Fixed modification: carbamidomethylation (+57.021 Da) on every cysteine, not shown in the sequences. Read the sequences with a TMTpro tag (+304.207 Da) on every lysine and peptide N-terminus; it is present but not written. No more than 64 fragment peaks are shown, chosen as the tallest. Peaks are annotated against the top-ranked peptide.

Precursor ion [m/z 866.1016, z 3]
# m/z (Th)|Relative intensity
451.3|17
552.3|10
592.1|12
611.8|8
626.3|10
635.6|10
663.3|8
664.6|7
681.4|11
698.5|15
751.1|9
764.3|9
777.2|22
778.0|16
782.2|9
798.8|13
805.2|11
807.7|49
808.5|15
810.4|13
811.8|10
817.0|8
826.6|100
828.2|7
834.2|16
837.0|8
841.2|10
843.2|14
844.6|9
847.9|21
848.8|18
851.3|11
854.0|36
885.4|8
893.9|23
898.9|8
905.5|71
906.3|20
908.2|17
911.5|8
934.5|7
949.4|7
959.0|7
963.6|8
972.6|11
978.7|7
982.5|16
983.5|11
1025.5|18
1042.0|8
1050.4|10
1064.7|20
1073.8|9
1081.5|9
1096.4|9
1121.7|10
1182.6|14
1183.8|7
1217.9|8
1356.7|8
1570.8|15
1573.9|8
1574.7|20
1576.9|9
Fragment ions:
  451.3 y1 +K
  552.3 y2 +T
  681.4 y3 +T[+27.9949]
  810.4 y4 +E
  911.5 y5 +T
  1025.5 y6 +N
  1096.4 y7 +A
  805.2 b5
  934.5 b6 +E
  1081.5 b7 +F
  1182.6 b8 +T
  635.6 b9(2+) +S
  1356.7 b10 +S
  751.1 b12(2+) +GS
  893.9 b15(2+) +ANT
  1073.8 b18(2+) +ET[+27.9949]T
  611.8 y9-H2O(2+)
  626.3 b9-H2O(2+)
  698.5 b11-H2O(2+)
  949.4 b16-H2O(2+)
  1064.7 b18-H2O(2+) or b7-NH3
Peptide call: SENGLEFTSSGSANTET[+27.9949]TK
Confidence: fair
Other contenders: SENGLEFTSSGSANTETT[+27.9949]K - speculative
Organism: Mus musculus

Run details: Taxon: Mus musculus. A TMTpro 16-plex reference sample built from liver proteomes of eight genetically divergent mouse strains serves as a standard to measure reporter-ion interference, using peptides carrying strain-specific missense variants. The same mixed standard was injected in triplicate with three acquisition methods (high-resolution MS2, SPS-MS3, real-time-search MS3), each with and without FAIMS ion mobility. The sample: material: liver; mixed channels: liver from 8 mouse strains (129S1/SvImJ, A/J, C57BL/6J, CAST/EiJ, NOD/ShiLtJ, NZO/HlLtJ, PWK/PhJ, WSB/EiJ). The enzyme used for digestion was trypsin. Run on Orbitrap Eclipse, fragmented with CID. Fragment masses are of low resolution, good to about 0.5 m/z.